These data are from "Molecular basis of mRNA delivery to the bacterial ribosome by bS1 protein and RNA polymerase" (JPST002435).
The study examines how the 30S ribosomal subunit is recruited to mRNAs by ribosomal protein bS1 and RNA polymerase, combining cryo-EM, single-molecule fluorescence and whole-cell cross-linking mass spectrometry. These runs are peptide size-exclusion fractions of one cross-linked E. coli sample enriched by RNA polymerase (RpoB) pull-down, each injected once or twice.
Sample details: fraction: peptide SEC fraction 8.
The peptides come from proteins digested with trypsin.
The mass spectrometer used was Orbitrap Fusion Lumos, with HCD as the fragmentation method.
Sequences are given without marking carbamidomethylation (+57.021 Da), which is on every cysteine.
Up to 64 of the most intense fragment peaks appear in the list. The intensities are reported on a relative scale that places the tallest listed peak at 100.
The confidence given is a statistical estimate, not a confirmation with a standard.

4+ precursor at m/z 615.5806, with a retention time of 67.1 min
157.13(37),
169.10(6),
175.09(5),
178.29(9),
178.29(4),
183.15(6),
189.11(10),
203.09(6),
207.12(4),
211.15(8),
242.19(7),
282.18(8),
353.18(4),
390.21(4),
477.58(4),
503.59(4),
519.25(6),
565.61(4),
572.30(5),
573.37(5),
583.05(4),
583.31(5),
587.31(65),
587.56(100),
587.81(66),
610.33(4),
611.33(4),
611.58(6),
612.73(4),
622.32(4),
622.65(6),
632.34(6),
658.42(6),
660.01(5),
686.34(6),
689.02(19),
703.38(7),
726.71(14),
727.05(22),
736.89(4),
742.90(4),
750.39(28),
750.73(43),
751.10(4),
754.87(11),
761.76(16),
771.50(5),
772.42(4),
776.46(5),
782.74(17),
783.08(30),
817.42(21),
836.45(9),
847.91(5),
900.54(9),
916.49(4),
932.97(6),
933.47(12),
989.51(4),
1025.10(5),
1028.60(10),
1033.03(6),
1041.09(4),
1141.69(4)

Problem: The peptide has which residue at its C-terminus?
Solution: Arginine [R].

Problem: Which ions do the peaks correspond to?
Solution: 390.21: y3; 519.25: y4; 632.34: y5; 703.38: y6; 817.42: y7; 916.49: y8; 686.34: y12²⁺; 754.87: y13²⁺; 503.59: y13³⁺; 847.91: y14²⁺; 565.61: y14³⁺; 932.97: y16²⁺; 622.32: y16³⁺; 989.51: y17²⁺; 660.01: y17³⁺; 1033.03: y18²⁺; 689.02: y18³⁺; 726.71: y19³⁺; 750.39: y20³⁺; 782.74: y21³⁺; 587.31: y21⁴⁺; 211.15: b2; 282.18: b3; 772.42: b14²⁺; 183.15: a2; 611.33: precursor-NH3⁴⁺; 587.56: y21⁴⁺ M+1; 587.81: y21⁴⁺ M+2; 611.58: precursor-NH3⁴⁺ M+1; 622.65: y16³⁺ M+1; 727.05: y19³⁺ M+1; 750.73: y20³⁺ M+1; 783.08: y21³⁺ M+1; 933.47: y16²⁺ M+1

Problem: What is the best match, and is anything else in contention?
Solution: LPALSLGLWHNFGHVNALESQR
ID confidence: high, 99%